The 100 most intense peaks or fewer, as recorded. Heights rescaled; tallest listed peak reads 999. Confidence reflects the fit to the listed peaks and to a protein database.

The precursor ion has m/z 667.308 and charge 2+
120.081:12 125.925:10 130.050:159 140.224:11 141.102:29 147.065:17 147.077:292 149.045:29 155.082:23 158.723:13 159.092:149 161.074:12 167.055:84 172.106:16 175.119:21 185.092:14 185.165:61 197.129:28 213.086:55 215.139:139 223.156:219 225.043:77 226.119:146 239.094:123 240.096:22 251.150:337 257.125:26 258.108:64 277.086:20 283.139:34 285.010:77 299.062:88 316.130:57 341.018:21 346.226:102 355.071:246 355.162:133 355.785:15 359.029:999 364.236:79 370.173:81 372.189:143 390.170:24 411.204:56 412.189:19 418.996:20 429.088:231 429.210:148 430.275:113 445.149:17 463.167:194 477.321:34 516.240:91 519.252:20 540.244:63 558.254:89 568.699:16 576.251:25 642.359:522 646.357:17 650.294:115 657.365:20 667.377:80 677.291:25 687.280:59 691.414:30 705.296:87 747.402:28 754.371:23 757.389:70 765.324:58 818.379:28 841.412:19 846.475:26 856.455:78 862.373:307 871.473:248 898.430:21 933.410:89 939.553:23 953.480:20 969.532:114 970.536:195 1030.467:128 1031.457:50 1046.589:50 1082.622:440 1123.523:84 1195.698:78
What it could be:
- EIWEM[Oxidation]ISGPQQ: 0.98
Formula: C58H88N14O20S | Cleavages seen: 6 of 10 | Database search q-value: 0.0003 | Neutral mass: 1332.601 Da | Order not fixed by the main ion series: E1-W3, S7-G8, P9-Q10
What each peak is: 147.077 (y1 +Q), 372.189 (y3 +PQ), 516.240 (y5 +SG), 429.210 (b3 +EIW), 558.254 (b4 +E), 705.296 (b5 +M[Oxidation]), 818.379 (b6 +I), 130.050 (y1-NH3), 257.125 (y2-H2O), 258.108 (y2-NH3), 355.162 (y3-NH3), 412.189 (y4-NH3), 841.412 (y8-CH4SO), 411.204 (b3-H2O), 540.244 (b4-H2O), 687.280 (b5-H2O), 898.430 (b8-CH4SO), 215.139 (a2), 283.139 (int(GPQ)), 370.173 (int(SGPQ)), 390.170 (int(EM[Oxidation]I)), 463.167 (int(WEM[Oxidation])), 576.251 (int(IWEM[Oxidation])), 159.092 (immonium W)

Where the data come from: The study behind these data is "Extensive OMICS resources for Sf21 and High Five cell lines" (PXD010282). Organisms in this study: Spodoptera frugiperda and Trichoplusia ni. Sample details: strain: High Five; material: cells; extract: tryptic peptides, high pH reversed-phase prefractionated; method: MaxQuant Andromeda peak list, HCD FTMS. The peptides result from digestion with trypsin. Fragments with a clear isotope pattern were recalculated as singly charged ions.